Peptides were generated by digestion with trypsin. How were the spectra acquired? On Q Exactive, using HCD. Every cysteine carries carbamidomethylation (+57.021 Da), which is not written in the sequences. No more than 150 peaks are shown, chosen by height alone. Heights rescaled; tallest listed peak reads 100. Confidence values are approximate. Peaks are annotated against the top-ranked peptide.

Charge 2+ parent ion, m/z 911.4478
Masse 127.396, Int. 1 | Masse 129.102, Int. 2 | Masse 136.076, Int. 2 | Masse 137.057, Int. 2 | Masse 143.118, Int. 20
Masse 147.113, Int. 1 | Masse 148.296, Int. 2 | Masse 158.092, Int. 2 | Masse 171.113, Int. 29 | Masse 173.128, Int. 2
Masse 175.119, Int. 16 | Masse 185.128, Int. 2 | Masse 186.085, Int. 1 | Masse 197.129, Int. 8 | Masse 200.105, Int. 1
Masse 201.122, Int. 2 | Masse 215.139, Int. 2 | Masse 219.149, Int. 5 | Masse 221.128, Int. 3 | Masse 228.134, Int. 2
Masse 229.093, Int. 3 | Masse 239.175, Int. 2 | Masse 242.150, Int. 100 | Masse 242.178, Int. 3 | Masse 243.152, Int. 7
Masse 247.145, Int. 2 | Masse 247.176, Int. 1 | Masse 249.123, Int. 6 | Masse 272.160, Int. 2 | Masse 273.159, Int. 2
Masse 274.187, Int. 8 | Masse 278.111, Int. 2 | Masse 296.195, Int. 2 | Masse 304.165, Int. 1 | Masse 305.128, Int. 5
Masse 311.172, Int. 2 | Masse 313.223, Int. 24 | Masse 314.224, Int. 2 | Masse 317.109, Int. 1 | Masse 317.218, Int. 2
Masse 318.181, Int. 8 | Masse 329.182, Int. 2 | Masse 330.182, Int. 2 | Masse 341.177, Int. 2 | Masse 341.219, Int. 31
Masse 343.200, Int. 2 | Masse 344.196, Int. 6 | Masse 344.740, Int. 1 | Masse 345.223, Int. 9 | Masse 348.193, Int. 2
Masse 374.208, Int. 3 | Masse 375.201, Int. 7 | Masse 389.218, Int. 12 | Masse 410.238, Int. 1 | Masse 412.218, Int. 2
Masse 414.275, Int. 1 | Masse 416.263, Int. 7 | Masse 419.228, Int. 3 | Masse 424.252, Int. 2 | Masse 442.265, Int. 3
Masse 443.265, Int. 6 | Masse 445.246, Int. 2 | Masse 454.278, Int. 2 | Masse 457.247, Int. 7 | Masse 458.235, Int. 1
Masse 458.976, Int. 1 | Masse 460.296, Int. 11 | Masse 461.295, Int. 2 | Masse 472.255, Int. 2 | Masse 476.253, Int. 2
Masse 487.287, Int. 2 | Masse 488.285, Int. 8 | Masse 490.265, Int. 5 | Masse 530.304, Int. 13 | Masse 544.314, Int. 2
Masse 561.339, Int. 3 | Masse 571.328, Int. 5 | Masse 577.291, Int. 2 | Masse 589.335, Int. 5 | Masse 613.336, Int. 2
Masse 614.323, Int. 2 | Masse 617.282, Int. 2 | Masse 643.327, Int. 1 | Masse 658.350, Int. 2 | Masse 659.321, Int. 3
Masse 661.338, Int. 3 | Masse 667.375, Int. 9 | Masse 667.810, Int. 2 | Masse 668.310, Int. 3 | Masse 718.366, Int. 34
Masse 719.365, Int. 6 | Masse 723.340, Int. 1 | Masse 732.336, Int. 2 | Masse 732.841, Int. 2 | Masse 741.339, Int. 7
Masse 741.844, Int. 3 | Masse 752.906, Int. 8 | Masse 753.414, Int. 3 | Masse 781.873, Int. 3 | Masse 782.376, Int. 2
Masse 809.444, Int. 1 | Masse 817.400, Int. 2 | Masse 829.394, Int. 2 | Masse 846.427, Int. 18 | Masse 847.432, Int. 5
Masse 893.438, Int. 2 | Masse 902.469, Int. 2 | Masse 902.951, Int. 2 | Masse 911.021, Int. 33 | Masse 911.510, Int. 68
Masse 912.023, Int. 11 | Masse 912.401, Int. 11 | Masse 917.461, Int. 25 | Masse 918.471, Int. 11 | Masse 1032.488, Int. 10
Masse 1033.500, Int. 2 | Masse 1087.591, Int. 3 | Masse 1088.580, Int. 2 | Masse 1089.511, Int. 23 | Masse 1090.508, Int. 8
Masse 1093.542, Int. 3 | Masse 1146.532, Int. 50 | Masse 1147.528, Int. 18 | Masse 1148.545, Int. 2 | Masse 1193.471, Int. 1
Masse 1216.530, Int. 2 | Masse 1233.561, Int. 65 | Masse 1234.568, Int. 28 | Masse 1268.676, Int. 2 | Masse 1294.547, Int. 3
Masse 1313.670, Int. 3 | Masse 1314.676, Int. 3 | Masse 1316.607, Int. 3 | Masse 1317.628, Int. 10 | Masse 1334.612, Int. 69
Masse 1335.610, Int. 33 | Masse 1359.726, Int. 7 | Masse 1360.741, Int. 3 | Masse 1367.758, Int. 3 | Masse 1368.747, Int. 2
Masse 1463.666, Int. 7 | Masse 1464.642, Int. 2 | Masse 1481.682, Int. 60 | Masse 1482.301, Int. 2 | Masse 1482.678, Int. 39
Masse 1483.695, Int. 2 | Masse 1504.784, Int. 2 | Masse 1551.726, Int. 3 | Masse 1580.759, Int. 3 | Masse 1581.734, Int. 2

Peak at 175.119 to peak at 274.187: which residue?
With a residue mass of 99.068, valine (V) matches the gap of 99.068.

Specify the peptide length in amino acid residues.
A total of 19 residues.

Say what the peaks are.
mz,ion
175.119,y1 +R
274.187,y2 +V
345.223,y3 +A
416.263,y4 +A
530.304,y5 +N
718.366,y7 +GM
846.427,y8 +Q
917.461,y9 +A
1032.488,y10 +D
1089.511,y11 +G
1146.532,y12 +G
1233.561,y13 +S
617.282,y13(2+)
1334.612,y14 +T
667.810,y14(2+)
1481.682,y15 +F
741.339,y15(2+)
1580.759,y16 +V
171.113,b2 +GL
242.150,b3 +A
341.219,b4 +V
488.285,b5 +F
589.335,b6 +T
158.092,y1-NH3
829.394,y8-NH3
1216.530,y13-NH3
1316.607,y14-H2O
1463.666,y15-H2O
1464.642,y15-NH3
732.336,y15-H2O(2+)
781.873,y16-H2O(2+)
571.328,b6-H2O
658.350,b7-H2O
143.118,a2
313.223,a4
561.339,a6
185.128,int(LA)
186.085,int(QG)
200.105,int(AQ)
219.149,int(VF-CO)
221.128,int(FT-CO)
247.145,int(VF)
249.123,int(FT)
317.109,int(SGGD)
318.181,int(AVF)
330.182,int(VFT-H2O)
348.193,int(VFT)
419.228,int(AVFT)
243.152,b3 M+1
314.224,a4 M+1
668.310,y14(2+) M+1
719.365,y7 M+1
732.841,y15-H2O(2+) M+1
741.844,y15(2+) M+1
782.376,y16-H2O(2+) M+1
847.432,y8 M+1
918.471,y9 M+1
1033.500,y10 M+1
1090.508,y11 M+1
1147.528,y12 M+1
1234.568,y13 M+1
1335.610,y14 M+1
1482.678,y15 M+1

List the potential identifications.
1. GLAVFTSGGDAQGMNAAVR - 99%